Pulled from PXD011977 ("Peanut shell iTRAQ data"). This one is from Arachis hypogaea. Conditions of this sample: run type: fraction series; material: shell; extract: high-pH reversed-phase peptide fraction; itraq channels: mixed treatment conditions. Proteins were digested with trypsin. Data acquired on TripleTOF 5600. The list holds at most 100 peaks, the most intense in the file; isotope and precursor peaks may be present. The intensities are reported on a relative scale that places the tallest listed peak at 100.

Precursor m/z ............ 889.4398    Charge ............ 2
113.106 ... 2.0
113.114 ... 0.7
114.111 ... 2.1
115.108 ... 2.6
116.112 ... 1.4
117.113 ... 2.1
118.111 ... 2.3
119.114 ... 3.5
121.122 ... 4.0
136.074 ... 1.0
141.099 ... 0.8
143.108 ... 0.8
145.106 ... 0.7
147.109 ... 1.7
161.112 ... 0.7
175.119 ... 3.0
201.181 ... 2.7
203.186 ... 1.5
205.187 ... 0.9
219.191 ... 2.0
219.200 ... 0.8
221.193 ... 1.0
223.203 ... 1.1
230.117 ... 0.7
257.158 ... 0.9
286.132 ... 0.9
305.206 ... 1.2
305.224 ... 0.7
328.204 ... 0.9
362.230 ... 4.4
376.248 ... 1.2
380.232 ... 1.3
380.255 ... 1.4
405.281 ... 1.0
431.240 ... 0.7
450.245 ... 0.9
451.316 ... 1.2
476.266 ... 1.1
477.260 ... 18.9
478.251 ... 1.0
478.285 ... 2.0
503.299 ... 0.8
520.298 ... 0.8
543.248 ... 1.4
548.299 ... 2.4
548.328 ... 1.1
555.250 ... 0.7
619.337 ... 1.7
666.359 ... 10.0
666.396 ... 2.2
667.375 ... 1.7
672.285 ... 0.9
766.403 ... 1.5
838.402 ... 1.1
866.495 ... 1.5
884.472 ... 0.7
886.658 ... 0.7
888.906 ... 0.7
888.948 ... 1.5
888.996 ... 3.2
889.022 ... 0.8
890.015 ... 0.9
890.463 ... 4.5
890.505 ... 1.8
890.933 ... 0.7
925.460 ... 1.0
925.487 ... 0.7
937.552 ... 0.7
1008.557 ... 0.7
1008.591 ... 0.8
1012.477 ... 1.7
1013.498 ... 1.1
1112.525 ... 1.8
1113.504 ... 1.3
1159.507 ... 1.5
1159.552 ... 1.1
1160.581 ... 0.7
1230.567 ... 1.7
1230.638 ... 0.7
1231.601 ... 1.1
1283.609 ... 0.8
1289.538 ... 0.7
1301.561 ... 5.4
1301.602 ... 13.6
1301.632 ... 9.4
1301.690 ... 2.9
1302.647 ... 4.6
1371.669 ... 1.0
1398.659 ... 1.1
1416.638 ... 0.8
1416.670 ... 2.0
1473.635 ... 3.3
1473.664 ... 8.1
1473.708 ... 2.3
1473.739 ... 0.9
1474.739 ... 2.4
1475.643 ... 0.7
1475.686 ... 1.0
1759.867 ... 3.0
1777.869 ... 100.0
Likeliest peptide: (+304.21)-GN(+0.98)AAFSSGDYSAAVR
Estimated probability: 0.99
PTMs: an iTRAQ 8-plex tag on the N-terminus and deamidation on N2
Precursor error: +3.7 ppm
Neutral mass: 1776.865 Da
Assigned peaks:
* 1777.869 = parent
* 477.260 = b(2)
* 1301.602 = y(13)
* 666.359 = y(6)
* 362.230 = b(1)
* 121.122 = reporter
* 119.114 = reporter
* 175.119 = y(1)
* 115.108 = reporter
* 548.299 = b(3)
* 118.111 = reporter
* 114.111 = reporter
* 117.113 = reporter
* 113.106 = reporter
* 1112.525 = b(9)
* 619.337 = b(4)
* 1230.567 = y(12)
* 1012.477 = y(10)
* 766.403 = b(5)
* 116.112 = reporter
* 838.402 = y(8)
* 1159.552 = y(11)
* 136.074 = imm Y
* 257.158 = y(2)-NH3
* 1416.638 = y(14)
* 520.298 = a(3)
* 1283.609 = y(13)-H2O
* 503.299 = y(5)
* 113.114 = reporter